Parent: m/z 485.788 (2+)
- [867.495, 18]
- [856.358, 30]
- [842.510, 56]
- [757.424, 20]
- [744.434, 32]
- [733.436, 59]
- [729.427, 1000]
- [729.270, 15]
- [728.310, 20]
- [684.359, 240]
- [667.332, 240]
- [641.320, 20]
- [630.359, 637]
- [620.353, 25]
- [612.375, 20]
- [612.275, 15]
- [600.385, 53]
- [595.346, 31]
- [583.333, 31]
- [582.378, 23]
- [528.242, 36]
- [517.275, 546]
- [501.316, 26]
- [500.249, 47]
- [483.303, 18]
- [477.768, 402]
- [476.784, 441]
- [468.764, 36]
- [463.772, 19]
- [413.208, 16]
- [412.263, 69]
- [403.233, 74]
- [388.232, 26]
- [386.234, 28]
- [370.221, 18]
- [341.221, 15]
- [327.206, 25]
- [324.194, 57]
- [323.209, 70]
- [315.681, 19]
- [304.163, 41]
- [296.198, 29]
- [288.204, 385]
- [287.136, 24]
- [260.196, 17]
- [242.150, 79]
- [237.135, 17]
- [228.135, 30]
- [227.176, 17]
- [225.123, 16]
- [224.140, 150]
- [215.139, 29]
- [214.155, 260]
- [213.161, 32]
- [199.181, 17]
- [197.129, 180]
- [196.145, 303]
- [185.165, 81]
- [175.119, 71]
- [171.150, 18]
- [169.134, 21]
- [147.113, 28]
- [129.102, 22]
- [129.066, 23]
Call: QIVINVRE, probability 99%
Formula: C42H75N13O13
Monoisotopic mass: 969.5607 Da
Share of listed intensity explained: 59%
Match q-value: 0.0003
Peak labels:
185.165,internal IV-28
213.161,internal IV
214.155,a2
224.140,b2-18
225.123,b2-17
228.135,internal IN
242.150,b2
287.136,y2-17
304.163,y2
315.681,y5^2+
323.209,b3-18
324.194,b3-17
327.206,internal VIN
341.221,b3
370.221,internal NVR
403.233,y3
412.263,b7^2+
476.784,prec-18^2+
483.303,internal INVR
500.249,y4-17
517.275,y4
630.359,y5
729.427,y6
842.510,y7

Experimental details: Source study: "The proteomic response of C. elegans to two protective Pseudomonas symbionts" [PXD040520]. Source organism: Caenorhabditis elegans. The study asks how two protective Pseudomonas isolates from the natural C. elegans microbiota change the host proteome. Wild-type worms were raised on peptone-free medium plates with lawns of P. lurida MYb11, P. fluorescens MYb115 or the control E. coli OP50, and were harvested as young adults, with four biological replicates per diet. The sample: material: whole body; genotype: wild type; treatment: Escherichia coli OP50 (control); time: 12 h post L4 (young adult); medium: peptone-free medium plates. The proteins underwent trypsin digestion. Fragmentation: HCD; instrument: Orbitrap Fusion Lumos.